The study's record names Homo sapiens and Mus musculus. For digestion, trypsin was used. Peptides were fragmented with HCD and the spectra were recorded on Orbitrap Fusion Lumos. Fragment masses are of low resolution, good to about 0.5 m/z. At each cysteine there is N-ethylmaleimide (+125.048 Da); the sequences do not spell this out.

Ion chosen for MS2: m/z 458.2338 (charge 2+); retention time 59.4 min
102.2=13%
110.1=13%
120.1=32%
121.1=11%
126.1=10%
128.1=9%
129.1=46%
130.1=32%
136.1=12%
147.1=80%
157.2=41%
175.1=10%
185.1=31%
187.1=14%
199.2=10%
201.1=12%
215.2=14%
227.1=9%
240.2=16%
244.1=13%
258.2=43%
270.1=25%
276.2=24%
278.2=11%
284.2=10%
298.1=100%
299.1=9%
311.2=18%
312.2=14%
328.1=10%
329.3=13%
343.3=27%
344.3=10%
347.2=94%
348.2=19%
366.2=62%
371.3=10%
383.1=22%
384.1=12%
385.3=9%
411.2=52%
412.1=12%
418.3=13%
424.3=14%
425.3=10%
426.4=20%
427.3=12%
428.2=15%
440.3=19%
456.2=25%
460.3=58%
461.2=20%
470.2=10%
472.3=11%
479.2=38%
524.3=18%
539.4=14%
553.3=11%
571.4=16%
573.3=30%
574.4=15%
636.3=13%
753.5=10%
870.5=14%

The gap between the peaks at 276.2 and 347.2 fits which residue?
gap=71.0; residue=alanine (A); residue mass=71.0

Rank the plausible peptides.
CNLLAEK (0.99)

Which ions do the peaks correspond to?
  147.1 y1
  276.2 y2
  347.2 y3
  460.3 y4
  573.3 y5
  343.3 b2
  456.2 b3
  129.1 y1-H2O
  258.2 y2-H2O
  201.1 a1
  428.2 a3
  461.2 y4 iso1

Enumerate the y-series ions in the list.
y1, y2, y3, y4 and y5.